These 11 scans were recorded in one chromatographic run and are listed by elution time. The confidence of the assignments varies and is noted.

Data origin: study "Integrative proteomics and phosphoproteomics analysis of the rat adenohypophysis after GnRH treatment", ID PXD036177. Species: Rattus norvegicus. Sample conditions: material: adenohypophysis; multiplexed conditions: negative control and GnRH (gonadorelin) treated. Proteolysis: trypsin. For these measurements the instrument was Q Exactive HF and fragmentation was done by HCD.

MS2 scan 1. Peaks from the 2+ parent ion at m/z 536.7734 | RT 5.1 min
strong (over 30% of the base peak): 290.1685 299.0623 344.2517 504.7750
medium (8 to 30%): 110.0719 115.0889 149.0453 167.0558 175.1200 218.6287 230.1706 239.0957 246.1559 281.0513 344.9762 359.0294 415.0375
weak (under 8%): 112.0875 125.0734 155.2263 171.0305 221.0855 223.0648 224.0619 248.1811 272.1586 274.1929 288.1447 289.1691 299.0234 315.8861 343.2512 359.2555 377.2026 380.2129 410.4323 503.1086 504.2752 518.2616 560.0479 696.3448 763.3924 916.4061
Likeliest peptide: unidentified

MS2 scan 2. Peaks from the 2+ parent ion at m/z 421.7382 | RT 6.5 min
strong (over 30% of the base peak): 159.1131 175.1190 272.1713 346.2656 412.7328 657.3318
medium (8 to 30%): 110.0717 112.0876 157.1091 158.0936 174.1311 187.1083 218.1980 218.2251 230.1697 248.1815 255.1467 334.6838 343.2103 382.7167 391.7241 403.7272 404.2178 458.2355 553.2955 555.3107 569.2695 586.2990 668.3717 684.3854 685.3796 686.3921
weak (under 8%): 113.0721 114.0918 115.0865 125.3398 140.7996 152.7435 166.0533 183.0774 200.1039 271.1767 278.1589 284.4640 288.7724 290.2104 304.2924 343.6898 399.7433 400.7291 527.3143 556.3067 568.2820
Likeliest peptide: no confident match

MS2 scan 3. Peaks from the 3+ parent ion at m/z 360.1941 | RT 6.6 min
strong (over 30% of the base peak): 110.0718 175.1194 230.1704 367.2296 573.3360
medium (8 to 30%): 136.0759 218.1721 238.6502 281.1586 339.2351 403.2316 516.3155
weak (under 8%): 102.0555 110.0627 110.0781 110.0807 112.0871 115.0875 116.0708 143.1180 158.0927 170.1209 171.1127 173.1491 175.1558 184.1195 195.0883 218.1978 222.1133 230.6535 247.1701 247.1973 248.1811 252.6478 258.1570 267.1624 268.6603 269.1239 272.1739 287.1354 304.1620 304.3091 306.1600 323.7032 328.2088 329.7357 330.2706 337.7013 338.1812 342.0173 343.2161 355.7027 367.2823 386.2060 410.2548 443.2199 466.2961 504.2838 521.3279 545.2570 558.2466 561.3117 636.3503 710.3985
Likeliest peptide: unknown

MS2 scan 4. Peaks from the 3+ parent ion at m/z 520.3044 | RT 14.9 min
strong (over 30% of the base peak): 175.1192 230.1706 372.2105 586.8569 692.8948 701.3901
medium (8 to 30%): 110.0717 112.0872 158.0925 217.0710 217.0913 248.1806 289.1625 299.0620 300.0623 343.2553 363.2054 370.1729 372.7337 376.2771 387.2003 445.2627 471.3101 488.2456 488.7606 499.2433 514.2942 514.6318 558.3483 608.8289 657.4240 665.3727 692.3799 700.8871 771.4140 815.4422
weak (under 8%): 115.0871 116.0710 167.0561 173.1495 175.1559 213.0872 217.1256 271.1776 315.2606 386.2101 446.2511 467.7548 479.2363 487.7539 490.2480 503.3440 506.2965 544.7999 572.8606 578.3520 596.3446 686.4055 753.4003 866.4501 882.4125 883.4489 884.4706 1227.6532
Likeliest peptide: no reliable match

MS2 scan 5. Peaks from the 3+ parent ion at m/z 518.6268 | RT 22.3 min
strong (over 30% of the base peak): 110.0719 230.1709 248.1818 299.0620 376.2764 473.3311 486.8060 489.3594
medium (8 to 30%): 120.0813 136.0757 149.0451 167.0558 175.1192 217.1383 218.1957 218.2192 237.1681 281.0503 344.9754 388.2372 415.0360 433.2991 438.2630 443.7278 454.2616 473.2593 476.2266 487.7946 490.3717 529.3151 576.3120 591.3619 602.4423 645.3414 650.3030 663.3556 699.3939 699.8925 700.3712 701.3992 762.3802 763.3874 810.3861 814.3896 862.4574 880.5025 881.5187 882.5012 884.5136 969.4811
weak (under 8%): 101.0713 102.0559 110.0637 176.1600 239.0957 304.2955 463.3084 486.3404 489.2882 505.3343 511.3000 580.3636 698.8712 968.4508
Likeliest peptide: unidentified

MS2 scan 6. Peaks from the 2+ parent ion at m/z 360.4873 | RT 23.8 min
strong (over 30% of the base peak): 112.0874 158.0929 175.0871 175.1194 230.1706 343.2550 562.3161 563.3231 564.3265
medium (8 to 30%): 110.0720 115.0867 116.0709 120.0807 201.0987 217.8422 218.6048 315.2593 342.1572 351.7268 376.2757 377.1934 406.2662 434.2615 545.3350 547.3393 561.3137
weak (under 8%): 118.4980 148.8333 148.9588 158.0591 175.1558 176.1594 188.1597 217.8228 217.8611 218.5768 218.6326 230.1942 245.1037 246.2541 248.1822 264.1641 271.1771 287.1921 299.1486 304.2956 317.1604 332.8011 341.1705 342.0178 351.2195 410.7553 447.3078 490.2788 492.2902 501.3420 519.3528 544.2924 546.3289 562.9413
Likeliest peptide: no peptide assigned

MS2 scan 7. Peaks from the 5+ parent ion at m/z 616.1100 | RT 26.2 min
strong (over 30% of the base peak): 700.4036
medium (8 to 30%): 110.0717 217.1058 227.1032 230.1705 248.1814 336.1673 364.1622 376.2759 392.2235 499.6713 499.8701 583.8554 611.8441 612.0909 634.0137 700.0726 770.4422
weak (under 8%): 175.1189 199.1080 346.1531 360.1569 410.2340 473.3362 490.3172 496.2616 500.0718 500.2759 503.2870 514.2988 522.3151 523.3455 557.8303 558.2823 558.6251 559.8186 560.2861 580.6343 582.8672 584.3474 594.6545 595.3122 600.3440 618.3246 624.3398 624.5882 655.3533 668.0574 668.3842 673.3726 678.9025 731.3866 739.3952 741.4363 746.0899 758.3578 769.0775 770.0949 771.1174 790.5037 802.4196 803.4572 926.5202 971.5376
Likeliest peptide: none found

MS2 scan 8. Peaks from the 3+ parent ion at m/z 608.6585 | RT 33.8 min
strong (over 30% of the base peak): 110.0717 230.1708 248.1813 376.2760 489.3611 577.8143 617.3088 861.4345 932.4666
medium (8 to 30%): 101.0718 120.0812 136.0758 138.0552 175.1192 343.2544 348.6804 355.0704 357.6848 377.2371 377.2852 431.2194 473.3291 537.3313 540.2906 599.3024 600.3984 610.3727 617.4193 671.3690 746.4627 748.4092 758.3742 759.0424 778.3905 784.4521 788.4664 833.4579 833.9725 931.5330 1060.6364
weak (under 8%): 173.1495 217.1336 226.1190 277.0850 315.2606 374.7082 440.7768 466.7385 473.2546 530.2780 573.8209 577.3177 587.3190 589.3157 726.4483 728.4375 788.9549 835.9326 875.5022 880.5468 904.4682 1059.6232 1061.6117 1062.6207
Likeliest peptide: no confident match

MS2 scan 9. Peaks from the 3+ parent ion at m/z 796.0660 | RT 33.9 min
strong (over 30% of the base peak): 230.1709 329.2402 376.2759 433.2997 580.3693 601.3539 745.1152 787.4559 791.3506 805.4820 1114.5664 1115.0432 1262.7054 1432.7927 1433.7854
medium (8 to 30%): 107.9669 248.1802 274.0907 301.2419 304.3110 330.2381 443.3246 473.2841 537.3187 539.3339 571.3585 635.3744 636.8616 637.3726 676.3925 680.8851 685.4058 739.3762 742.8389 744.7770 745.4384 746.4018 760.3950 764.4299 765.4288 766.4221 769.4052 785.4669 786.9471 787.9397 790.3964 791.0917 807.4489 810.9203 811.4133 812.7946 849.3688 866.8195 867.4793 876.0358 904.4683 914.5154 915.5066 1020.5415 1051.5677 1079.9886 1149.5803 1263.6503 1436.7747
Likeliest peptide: (+229.16)-C(+57.02)VC(+57.02)AEGFRQEDGIC(+57.02)VK(+229.16)
Probability: 25%
Annotated peaks: intact tag (230.17), y1 (376.28), y3 (635.37), y11-H2O^2 (760.40), y11^2 (769.41), precursor-NH3^3 (790.40), b11^2 (791.35), y5 (805.48), b5 (849.37)

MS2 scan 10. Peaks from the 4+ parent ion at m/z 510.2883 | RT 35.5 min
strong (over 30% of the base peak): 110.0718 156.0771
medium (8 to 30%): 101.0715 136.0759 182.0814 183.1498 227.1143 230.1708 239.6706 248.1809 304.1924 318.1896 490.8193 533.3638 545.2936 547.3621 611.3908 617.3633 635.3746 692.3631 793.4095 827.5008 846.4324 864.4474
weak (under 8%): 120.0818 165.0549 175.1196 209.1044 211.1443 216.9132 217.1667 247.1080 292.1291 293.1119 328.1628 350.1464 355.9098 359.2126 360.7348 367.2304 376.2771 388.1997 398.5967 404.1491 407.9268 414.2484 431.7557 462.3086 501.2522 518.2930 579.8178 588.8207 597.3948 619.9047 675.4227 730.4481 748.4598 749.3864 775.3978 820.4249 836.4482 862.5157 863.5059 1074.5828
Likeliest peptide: no reliable match

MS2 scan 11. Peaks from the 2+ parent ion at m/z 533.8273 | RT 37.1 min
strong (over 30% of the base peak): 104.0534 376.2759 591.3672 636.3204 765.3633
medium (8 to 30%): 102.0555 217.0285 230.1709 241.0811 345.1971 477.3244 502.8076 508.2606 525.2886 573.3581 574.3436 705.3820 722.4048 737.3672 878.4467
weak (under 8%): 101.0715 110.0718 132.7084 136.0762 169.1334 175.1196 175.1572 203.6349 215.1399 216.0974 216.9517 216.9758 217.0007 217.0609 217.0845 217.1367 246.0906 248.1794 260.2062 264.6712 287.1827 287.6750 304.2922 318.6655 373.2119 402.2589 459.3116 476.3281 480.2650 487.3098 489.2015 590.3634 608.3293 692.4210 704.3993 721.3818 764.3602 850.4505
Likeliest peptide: none found
A peptide near this m/z would explain some peaks: (+229.16)-DYQELMNTK(+229.16)/3 at m/z 533.95, with y1 (376.28), y2 (477.32), b2 (508.26), y3 (591.37), b3 (636.32), y4 (722.40), b4 (765.36), b5 (878.45)